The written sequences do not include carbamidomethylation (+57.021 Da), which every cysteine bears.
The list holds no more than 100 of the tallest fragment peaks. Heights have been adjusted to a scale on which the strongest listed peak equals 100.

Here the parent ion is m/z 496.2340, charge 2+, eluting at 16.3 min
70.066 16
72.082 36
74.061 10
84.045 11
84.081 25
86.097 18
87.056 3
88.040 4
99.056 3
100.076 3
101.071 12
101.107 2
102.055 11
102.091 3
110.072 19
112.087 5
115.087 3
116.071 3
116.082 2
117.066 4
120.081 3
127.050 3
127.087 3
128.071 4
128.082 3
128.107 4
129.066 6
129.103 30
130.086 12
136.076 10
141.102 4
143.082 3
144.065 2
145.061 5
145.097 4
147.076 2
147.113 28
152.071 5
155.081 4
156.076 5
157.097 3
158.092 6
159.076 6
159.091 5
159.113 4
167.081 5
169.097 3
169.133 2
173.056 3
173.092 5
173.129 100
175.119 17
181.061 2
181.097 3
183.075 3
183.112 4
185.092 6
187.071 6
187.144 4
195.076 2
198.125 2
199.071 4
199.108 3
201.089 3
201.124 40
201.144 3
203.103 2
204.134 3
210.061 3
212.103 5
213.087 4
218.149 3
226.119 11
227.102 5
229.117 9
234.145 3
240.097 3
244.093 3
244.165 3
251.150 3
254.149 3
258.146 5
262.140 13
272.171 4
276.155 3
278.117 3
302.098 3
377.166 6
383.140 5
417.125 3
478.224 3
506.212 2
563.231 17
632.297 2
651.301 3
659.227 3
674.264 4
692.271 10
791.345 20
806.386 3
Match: TVVEGEDDK
Assignment confidence: 0.99
PTMs: none; Elemental formula: C40H66N10O19; Error: +2.9 ppm; Intensity explained: 55%; Cleavages seen: 7 of 8; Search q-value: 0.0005; Organism: Caenorhabditis elegans; Neutral mass: 990.453 Da; Order not fixed by the main ion series: T1-V2
Annotation:
173.129	a2
201.124	b2
72.082	immonium V
129.103	y1-H2O
147.113	y1
84.081	immonium K-NH3
791.345	y7
563.231	y5
262.140	y2
130.086	y1-NH3
102.055	immonium E
84.045	immonium E-H2O
74.061	a1
692.271	y6
229.117	internal-VE
377.166	y3
159.076	internal-EG-CO
187.071	internal-EG
88.040	immonium D
183.112	b2-H2O
674.264	y6-H2O
417.125	internal-GEDD
302.098	internal-GED
506.212	y4
101.107	immonium K

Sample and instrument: Species listed for the study: Caenorhabditis elegans and Homo sapiens. Digestion: trypsin. Fragmentation was carried out by HCD, with Q Exactive HF as the instrument.